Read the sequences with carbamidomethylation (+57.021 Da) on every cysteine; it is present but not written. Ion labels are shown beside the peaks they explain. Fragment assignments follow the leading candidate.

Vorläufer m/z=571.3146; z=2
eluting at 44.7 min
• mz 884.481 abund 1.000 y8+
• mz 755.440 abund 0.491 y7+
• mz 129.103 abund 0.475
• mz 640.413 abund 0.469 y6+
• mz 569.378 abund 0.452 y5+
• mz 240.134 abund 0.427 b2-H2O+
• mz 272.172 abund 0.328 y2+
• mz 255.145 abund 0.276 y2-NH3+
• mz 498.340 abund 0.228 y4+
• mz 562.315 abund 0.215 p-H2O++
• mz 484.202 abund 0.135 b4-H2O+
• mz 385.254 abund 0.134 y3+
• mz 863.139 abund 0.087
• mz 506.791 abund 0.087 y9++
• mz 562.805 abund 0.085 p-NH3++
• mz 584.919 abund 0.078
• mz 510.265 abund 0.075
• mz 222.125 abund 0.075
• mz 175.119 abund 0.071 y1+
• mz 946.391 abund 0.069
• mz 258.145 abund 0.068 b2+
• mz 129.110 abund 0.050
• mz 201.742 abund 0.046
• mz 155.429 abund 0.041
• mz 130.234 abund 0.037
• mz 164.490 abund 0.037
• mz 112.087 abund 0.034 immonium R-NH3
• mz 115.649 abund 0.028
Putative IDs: {"EKEDAALLPR": "99%"}
Precursor error: +0.7 ppm | Protein: Killer cell lectin-like receptor subfamily G member 2 (KLRG2, A4D1S0) | Taxon: Homo sapiens | Precursor neutral mass: 1140.615 Da

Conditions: Biological source: Homo sapiens. Fragmentation | HCD.